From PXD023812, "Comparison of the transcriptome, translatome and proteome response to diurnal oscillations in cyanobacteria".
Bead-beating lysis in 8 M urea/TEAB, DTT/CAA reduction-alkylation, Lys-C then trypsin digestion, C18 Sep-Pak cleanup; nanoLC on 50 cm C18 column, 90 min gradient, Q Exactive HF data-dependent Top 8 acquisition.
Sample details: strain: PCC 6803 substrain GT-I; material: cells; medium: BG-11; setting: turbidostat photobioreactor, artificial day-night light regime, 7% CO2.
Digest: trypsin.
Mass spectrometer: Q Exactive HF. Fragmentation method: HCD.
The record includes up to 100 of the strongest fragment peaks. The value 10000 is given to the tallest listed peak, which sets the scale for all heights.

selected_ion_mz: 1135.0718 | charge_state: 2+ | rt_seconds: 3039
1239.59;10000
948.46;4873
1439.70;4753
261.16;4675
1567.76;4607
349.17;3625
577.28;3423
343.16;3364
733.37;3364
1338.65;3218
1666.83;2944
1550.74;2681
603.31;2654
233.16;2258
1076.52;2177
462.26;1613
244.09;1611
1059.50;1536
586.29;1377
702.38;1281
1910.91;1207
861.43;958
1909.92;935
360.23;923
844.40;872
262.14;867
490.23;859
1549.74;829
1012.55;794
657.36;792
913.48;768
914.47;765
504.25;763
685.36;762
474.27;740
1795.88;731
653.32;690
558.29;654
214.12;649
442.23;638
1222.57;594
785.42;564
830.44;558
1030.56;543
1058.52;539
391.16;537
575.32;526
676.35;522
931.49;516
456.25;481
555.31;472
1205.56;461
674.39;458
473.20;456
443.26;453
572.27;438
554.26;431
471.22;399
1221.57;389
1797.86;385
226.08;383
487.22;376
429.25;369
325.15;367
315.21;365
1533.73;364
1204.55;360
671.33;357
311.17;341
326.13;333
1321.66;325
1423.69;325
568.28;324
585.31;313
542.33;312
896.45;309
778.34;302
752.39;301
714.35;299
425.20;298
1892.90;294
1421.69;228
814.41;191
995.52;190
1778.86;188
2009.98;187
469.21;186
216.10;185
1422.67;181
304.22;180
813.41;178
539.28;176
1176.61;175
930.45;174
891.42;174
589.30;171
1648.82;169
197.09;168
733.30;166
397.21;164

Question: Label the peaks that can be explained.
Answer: y2 (262.14), y3 (349.17), y4 (462.26), y5 (577.28), y6 (676.35), y7 (733.37), y8 (861.43), y9 (948.46), y10 (1076.52), y11 (1239.59), y12 (1338.65), y13 (1439.70), y14 (1567.76), y15 (1666.83), y16 (1795.88), y17 (1909.92), b2 (261.16), b3 (360.23), b4 (474.27), b5 (603.31), b6 (702.38), b7 (830.44), b8 (931.49), b9 (1030.56), y8-NH3 (844.40), y9-H2O (930.45), y10-H2O (1058.52), y10-NH3 (1059.50), y11-H2O (1221.57), y13-H2O (1421.69), y13-NH3 (1422.67), y14-H2O (1549.74), y14-NH3 (1550.74), y15-H2O (1648.82), y17-NH3 (1892.90), b5-H2O (585.31), b5-NH3 (586.29), b6-NH3 (685.36), b7-NH3 (813.41), b8-H2O (913.48), b8-NH3 (914.47), b9-H2O (1012.55), a2 (233.16), a5 (575.32), a6 (674.39), internal VN (214.12), internal QS (216.10), internal NE-H2O (226.08), internal NE (244.09), internal VNE-H2O (325.15), internal VNE (343.16), internal VNEV (442.23), internal LVNE (456.25), internal NEVQ (471.22), y17+i (1910.91)

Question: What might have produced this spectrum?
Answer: FLVNEVQTVYQSQGVDISDK (0.99)

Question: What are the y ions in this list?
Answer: y2, y3, y4, y5, y6, y7, y8, y9, y10, y11, y12, y13, y14, y15, y16 and y17.

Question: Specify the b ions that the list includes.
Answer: b2, b3, b4, b5, b6, b7, b8 and b9.